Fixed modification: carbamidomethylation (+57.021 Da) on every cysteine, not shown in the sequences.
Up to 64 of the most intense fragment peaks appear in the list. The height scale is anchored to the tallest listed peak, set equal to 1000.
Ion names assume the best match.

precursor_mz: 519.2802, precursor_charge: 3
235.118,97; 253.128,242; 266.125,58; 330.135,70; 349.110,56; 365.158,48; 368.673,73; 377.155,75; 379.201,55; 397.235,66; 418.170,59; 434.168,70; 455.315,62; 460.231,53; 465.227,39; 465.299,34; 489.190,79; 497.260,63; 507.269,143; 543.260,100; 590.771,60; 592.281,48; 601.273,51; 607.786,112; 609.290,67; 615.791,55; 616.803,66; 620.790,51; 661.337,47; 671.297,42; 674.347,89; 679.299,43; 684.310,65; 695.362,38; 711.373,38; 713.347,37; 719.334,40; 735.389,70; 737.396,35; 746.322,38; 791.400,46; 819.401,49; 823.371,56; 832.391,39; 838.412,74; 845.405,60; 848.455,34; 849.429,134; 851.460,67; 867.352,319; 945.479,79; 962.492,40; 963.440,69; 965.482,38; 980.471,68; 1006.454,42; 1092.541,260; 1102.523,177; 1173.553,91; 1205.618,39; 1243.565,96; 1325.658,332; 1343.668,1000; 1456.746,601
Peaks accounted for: y2 +PH = 253.128; y5 +NLE = 609.290; y8 +QEV = 965.482; y9 +H = 1102.523; y10 +A = 1173.553; y11++ +G = 615.791; y12 +L = 1343.668; y13 +I = 1456.746; b8 = 848.455; y2-H2O = 235.118; y5-NH3 = 592.281; y7-H2O = 819.401; y9-NH3++ = 543.260; y12-H2O = 1325.658; internal HQ = 266.125
Candidates:
- VILGAHQEVNLEPH (prob. 99%)
Calculated mass: 1554.8154 Da
Mass error: +2.1 ppm
Backbone bonds with an ion: 9 of 13
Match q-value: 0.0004
From protein: Plasminogen (PLG, P00747)
Residues: 635-648
Protein's organism: Homo sapiens
Specificity: one end was not made by the enzyme

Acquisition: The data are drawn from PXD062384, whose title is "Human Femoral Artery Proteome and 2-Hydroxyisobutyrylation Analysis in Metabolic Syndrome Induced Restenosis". The sample was prepared from Homo sapiens. The peptides come from proteins digested with trypsin. The instrument was timsTOF Pro. Where isotope peaks gave a fragment's charge, it was converted to its singly charged m/z.